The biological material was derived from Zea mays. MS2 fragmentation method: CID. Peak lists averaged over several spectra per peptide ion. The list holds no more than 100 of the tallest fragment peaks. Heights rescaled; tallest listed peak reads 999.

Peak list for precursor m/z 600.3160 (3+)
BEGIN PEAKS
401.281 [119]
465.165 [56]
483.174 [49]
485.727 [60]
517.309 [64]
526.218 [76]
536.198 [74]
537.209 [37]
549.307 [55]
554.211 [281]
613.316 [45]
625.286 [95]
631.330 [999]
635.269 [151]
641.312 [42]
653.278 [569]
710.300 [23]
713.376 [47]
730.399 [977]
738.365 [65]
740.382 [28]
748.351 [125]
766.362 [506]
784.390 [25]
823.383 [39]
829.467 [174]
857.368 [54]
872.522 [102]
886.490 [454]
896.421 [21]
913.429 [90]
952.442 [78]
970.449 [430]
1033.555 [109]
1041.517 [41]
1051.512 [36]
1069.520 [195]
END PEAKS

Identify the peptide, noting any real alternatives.
EESHAVIFGVVDDLLR
How sure: 99%

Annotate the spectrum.
401.281 is y(3), 631.330 is y(5), 730.399 is y(6), 829.467 is y(7), 886.490 is y(8), 1033.555 is y(9), 483.174 is b(4), 554.211 is b(5), 653.278 is b(6), 766.362 is b(7), 913.429 is b(8), 970.449 is b(9), 485.727 is b(9)(2+), 1069.520 is b(10), 613.316 is y(5)-18, 713.376 is y(6)-17, 465.165 is b(4)-18, 536.198 is b(5)-18, 635.269 is b(6)-18, 748.351 is b(7)-18, 952.442 is b(9)-18, 1051.512 is b(10)-18, 526.218 is a(5), 625.286 is a(6), 738.365 is a(7), 1041.517 is a(10), 537.209 is b(5)-18 iso1

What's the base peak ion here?
Peak at m/z 631.330, assigned y(5): the last 5 residues (DDLLR), charge 1+.